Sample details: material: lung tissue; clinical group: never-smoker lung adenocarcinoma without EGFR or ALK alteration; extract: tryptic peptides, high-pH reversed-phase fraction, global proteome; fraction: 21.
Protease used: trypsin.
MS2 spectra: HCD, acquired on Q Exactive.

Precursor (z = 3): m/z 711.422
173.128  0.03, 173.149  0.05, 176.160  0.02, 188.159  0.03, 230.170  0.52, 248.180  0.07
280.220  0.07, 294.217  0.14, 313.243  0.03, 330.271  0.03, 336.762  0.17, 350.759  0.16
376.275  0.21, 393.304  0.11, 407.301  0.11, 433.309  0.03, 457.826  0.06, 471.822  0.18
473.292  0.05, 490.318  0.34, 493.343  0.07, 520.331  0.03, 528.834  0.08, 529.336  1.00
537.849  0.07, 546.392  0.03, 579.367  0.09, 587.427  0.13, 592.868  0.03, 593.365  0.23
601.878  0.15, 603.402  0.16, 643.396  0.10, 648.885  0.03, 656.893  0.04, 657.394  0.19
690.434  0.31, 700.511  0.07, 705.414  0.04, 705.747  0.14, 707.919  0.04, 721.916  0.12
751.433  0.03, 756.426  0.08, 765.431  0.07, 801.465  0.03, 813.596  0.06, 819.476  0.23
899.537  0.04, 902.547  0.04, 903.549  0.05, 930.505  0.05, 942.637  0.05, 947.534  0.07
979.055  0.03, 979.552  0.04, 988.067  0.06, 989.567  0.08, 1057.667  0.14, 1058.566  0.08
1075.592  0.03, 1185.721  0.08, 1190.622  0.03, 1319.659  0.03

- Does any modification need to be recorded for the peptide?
  Yes, this peptide carries a TMT 6/10/11-plex tag on the N-terminus, a TMT 6/10/11-plex tag on K1 and a TMT 6/10/11-plex tag on K12.

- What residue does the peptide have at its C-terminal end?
  Lysine, K.

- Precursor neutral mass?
  First m/z − 1.00728, then × 3: 2131.244 Da.

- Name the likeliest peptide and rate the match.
  (tmt)-K(tmt)IIEDQQESLNK(tmt) [0.99]

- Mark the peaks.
  - 230.170: whole tag
- 294.217: b1(2+)
- 350.759: b2(2+)
- 376.275: y1
- 407.301: b3(2+)
- 471.822: b4(2+)
- 473.292: y2-NH3
- 490.318: y2
- 520.331: b5-H2O(2+)
- 529.336: b5(2+)
- 587.427: b1
- 593.365: b6(2+)
- 603.402: y3
- 648.885: b7-NH3(2+)
- 657.394: b7(2+)
- 690.434: y4
- 700.511: b2
- 705.414: p-H2O(3+)
- 705.747: p-NH3(3+)
- 721.916: b8(2+)
- 756.426: b9-H2O(2+)
- 765.431: b9(2+)
- 801.465: y5-H2O
- 813.596: b3
- 819.476: y5
- 930.505: y6-NH3
- 942.637: b4
- 947.534: y6
- 1057.667: b5
- 1058.566: y7-NH3
- 1075.592: y7
- 1185.721: b6
- 1190.622: y8
- 1319.659: y9

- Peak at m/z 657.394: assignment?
  That's b7(2+) at m/z 657.394, in other words the first 7 residues (KIIEDQQ), charge 2+.